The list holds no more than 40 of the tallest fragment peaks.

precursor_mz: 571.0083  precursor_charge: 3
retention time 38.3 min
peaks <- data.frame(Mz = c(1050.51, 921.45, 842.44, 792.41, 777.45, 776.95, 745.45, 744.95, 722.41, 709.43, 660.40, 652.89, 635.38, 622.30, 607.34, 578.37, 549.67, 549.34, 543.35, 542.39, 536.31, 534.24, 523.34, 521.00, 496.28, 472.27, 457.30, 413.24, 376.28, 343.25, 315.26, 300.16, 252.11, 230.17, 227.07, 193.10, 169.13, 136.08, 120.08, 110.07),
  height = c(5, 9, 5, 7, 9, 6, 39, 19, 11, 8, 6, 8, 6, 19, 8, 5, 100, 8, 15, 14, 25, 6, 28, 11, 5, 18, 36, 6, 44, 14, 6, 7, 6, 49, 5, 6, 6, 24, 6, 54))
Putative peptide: (+229.16)-LM(+15.99)VEMEK(+229.16)K(+229.16) 45%; alternatively (+229.16)-LMVEM(+15.99)EK(+229.16)K(+229.16) 45%
The doubt is over which residue is modified.
Protein's organism: Mus musculus; Measured neutral mass: 1710.003 Da
Explained peaks (top candidate): 549.67: parent-CH4SO^3, 230.17: whole tag, 376.28: y1, 472.27: b2-H2O, 343.25: b1, 315.26: a1

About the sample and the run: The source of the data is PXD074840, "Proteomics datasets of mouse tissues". Organism: Mus musculus. Conditions of this sample: strain: C57BL/6N; sex: male and female mixed in TMT set. The peptides come from proteins digested with trypsin. Instrument: Orbitrap Exploris 240, HCD.